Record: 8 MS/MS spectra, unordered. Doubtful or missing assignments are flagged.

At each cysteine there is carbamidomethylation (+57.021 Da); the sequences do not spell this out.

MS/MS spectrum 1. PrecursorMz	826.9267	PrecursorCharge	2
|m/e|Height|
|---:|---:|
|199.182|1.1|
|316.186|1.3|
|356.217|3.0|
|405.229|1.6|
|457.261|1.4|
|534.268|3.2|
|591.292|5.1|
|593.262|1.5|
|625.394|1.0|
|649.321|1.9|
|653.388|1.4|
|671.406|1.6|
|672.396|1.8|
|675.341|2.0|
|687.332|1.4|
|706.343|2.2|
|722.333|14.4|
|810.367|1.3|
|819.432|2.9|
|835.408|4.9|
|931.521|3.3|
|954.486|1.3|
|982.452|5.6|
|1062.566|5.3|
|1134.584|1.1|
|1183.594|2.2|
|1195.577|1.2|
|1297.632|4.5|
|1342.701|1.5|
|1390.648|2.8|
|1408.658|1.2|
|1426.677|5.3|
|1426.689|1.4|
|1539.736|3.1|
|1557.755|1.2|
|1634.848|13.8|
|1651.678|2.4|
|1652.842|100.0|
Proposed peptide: IIETK[hydroxyisobutyryl]M[Oxidation]LMGEVMR, probability 0.90
Modifications: hydroxyisobutyrylation on K5 and oxidation on M6
Mass error: +2.5 ppm
Bond coverage: 10 of 12
Ions assigned:
405.229	y3
534.268	y4
591.292	y5
722.333	y6
835.408	y7
982.452	y8
1297.632	y10
649.321	y10++
1426.677	y11
1539.736	y12
356.217	b3
457.261	b4
671.406	b5
931.521	b7
1062.566	b8
1408.658	y11-H2O
653.388	b5-H2O
199.182	a2
1652.842	parent

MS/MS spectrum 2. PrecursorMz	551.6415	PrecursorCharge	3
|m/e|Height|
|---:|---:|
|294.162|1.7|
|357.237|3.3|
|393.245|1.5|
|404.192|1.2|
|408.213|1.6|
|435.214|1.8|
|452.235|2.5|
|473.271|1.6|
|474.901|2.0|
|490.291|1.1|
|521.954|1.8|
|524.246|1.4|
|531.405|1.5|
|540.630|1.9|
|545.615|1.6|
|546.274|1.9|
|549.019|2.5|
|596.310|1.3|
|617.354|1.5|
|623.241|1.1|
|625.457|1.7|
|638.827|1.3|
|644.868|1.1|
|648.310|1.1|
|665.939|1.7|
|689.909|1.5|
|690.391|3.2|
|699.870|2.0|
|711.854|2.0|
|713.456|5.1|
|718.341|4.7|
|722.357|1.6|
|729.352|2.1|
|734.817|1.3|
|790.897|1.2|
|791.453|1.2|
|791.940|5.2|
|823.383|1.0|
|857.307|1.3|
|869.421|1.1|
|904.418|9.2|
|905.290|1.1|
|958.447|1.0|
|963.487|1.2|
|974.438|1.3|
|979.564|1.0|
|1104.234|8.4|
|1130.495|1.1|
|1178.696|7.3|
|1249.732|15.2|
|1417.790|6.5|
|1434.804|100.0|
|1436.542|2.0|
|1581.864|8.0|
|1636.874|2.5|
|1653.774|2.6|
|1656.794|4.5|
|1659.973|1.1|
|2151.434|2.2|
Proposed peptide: AFGQAK[Lactyl]HQPTAIIAK, probability 0.35 / another sequence or form, probability 0.65
Ions assigned:
713.456	y7
357.237	y7++
1178.696	y10
1249.732	y11
1434.804	y13
1581.864	y14
791.453	y14++
404.192	b4
1417.790	y13-NH3
596.310	b11-H2O++

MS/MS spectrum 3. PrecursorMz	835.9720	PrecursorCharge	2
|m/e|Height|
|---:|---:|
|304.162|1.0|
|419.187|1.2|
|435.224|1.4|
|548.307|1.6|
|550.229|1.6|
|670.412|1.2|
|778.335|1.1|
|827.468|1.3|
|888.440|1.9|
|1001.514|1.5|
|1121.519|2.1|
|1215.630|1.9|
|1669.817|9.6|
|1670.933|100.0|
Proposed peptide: K[hydroxyisobutyryl]LKDVLLQVEDER, probability 0.35 / KLK[hydroxyisobutyryl]DVLLQVEDER, probability 0.05 / another sequence or form, probability 0.60
The doubt is over which residue is modified.
Ions assigned, taking the likeliest candidate:
304.162	y2
419.187	y3
888.440	y7
1001.514	y8
1215.630	y10
670.412	b5
827.468	parent-NH3++
1670.933	parent

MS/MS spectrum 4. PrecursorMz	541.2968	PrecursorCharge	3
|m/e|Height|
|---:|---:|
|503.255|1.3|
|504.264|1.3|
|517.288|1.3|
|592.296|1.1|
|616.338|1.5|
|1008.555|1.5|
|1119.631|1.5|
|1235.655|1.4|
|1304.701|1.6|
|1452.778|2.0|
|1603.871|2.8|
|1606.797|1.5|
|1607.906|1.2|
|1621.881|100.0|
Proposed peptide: GLFHHISK[hydroxyisobutyryl]LDGGVR, probability 0.40 / another sequence or form, probability 0.60
Ions assigned:
503.255	y5
616.338	y6
1304.701	y11
592.296	b5
1119.631	b9
1621.881	parent

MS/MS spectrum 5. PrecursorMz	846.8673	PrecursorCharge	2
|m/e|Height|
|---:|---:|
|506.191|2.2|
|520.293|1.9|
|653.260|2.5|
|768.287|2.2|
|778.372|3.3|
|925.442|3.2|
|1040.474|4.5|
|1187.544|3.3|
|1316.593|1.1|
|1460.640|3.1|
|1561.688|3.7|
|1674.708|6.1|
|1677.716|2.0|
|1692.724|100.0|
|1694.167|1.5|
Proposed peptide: MTGSEFDFEEMK[hydroxyisobutyryl]R, probability 0.90
Modifications: hydroxyisobutyrylation on K12
Mass error: +1.7 ppm
Bond coverage: 8 of 12
Ions assigned:
520.293	y3
778.372	y5
925.442	y6
1040.474	y7
1187.544	y8
1316.593	y9
1460.640	y11
1561.688	y12
506.191	b5
653.260	b6
768.287	b7
1692.724	parent

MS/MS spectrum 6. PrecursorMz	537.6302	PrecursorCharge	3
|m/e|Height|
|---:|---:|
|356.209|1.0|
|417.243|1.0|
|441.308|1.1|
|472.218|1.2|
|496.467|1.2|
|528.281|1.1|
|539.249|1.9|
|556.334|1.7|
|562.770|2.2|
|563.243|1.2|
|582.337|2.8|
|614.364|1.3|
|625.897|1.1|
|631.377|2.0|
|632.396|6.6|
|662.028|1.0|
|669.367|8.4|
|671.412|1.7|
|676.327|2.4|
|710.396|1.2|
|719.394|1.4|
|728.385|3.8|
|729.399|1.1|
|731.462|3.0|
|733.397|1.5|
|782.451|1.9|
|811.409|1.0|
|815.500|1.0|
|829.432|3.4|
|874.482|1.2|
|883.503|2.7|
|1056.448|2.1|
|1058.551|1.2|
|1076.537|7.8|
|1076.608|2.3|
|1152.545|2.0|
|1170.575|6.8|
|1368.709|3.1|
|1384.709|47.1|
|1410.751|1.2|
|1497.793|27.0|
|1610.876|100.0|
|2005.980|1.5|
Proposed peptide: ILK[hydroxyisobutyryl]DGDTLSQHGIK, probability 0.70 / another sequence or form, probability 0.30
Ions assigned:
582.337	y5
669.367	y6
782.451	y7
883.503	y8
528.281	y10++
1170.575	y11
1384.709	y12
1497.793	y13
441.308	b3
556.334	b4
728.385	b6
829.432	b7
1610.876	parent

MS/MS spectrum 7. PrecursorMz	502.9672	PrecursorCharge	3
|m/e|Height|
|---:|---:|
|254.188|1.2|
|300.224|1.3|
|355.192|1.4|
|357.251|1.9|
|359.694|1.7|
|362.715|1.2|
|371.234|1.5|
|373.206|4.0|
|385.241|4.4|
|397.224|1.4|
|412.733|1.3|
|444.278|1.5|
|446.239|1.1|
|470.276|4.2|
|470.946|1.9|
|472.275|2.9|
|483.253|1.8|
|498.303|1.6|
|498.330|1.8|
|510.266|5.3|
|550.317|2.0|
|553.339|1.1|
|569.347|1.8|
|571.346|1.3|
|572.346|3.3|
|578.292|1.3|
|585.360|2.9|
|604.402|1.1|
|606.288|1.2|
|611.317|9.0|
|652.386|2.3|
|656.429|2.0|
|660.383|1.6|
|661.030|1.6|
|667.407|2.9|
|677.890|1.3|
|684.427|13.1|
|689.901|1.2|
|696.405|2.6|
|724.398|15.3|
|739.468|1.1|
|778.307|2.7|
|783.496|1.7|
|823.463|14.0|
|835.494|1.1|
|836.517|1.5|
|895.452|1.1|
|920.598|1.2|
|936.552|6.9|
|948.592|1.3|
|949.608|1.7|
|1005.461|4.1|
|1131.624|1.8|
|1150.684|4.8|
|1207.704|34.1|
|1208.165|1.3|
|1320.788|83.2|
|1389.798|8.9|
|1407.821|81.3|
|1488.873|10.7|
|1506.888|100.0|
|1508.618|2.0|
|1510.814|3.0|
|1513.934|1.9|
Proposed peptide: VSLGK[hydroxyisobutyryl]LVLTHPEK, probability 0.90
Modifications: hydroxyisobutyrylation on K5
Mass error: -1.3 ppm
Bond coverage: 10 of 12
Ions assigned:
373.206	y3
510.266	y4
611.317	y5
724.398	y6
823.463	y7
936.552	y8
1150.684	y9
1207.704	y10
1320.788	y11
1407.821	y12
571.346	b5
684.427	b6
783.496	b7
652.386	y11-NH3++
1389.798	y12-H2O
553.339	b5-H2O
667.407	b6-NH3
656.429	a6
1506.888	parent
472.275	int(SLGK[hydroxyisobutyryl])
498.330	int(LGK[hydroxyisobutyryl]L)

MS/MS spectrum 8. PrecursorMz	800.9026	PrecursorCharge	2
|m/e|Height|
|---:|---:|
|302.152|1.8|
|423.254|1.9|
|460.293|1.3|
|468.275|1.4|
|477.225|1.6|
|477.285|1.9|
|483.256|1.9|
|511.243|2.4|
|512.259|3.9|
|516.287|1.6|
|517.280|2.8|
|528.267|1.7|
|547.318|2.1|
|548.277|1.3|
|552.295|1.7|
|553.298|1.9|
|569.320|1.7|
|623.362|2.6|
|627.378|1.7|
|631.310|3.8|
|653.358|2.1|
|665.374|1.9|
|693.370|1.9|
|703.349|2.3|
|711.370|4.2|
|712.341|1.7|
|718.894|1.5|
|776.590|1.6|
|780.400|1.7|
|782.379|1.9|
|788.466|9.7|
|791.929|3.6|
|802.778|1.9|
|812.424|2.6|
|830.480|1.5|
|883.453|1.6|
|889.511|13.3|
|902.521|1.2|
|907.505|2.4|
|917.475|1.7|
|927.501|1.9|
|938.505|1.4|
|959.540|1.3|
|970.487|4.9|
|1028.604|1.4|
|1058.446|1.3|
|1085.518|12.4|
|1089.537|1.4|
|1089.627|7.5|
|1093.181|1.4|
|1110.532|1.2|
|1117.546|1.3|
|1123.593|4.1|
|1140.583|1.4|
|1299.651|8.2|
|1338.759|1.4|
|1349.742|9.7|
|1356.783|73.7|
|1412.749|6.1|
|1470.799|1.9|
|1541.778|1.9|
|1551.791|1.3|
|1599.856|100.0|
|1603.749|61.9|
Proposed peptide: GMLK[hydroxyisobutyryl]DSAM[Oxidation]LEYLK, probability 0.40 / another sequence or form, probability 0.60
Ions assigned:
423.254	y3
552.295	y4
665.374	y5
812.424	y6
883.453	y7
970.487	y8
1085.518	y9
1299.651	y10
1412.749	y11
302.152	b3
516.287	b4
631.310	b5

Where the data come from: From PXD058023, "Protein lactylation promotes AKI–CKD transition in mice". The sample was prepared from Mus musculus. Proteins were proteolysed with trypsin. Instrument of acquisition: timsTOF Pro. The peak lists were processed by MaxQuant, which moves fragments of known charge to their 1+ m/z.